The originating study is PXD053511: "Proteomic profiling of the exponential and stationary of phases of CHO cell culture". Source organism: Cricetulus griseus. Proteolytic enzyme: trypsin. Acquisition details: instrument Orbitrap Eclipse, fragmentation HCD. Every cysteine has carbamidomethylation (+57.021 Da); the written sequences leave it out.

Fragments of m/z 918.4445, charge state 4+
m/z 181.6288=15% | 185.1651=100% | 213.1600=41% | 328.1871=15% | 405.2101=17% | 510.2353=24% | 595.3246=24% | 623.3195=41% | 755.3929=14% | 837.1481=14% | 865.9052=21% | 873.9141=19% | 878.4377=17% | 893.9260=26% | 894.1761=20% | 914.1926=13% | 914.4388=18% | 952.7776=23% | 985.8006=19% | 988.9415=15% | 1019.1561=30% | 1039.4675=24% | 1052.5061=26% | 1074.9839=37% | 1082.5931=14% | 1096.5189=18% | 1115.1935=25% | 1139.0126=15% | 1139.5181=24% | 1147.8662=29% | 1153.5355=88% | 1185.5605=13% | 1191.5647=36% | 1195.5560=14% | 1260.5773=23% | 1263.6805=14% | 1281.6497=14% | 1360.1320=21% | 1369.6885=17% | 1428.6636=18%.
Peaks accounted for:
y4+ 405.2101
y8+ 878.4377
y15++ 873.9141
y17++ 988.9415
y18++ 1039.4675
y19++ 1074.9839
y20++ 1139.0126
y21++ 1195.5560
y24++ 1360.1320
y25++ 1428.6636
y25+++ 952.7776
y26+++ 985.8006
y28+++ 1052.5061
y30+++ 1115.1935
y31+++ 1153.5355
b2+ 213.1600
b3+ 328.1871
b12+ 1281.6497
a2+ 185.1651
precursor-NH3++++ 914.1926
precursor-NH3++++ isotope 914.4388
y20++ isotope 1139.5181
Match: VLDGMTVVHSIELQATDDHDRPFTDCTIVNSGK (0.90)
Mods: only the fixed ones; Share of listed intensity explained: 61%; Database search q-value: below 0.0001; Protein match: Peptidyl-prolyl cis-trans isomerase (Ppic, A0A8C2QEK9); Organism: Cricetulus griseus; Observed mass: 3669.749 Da; Order taken from the database: V1-L2, G4-M5, T6-V7, S10-E12, H19-D25, C26-V29, N30-K33